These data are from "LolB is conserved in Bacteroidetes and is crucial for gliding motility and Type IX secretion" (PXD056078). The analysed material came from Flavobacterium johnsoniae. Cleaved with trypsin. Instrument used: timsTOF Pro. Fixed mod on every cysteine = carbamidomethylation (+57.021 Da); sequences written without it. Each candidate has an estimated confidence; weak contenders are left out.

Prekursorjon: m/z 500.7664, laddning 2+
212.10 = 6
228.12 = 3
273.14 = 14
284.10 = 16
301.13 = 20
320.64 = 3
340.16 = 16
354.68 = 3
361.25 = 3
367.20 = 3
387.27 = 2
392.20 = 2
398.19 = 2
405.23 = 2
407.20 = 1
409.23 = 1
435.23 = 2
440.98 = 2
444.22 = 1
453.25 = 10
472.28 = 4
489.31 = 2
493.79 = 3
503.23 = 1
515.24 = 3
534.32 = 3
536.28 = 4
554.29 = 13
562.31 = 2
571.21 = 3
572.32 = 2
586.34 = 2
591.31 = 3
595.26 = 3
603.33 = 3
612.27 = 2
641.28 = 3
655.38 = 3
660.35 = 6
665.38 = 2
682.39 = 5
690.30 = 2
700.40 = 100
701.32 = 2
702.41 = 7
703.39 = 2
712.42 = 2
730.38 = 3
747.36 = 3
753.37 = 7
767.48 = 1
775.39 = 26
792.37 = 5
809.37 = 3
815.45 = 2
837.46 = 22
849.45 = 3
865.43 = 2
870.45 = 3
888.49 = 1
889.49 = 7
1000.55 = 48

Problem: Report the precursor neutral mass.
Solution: Neutral mass: 999.518 Da; formula: (m/z − 1.00728) × 2.

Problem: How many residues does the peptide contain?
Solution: The peptide is 8 residues long.

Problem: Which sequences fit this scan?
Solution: YHPNQLTK [99%]

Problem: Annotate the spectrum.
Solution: y6 (700.40), y7 (837.46), b2 (301.13), a2 (273.14), int. PNQLT (554.29), int. PNQL (453.25), b6 (753.37), int. PN (212.10), y6-H2O (682.39), y4-NH3 (472.28), y3 (361.25), b5^2 (320.64), b3 (398.19), y4 (489.31)

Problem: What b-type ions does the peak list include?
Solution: b2, b3, b5 and b6.

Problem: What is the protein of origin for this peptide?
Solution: 3-methyladenine DNA glycosylase AlkC (SAMN05444388_10487, A0A1M5M8S9), residues 319 to 326.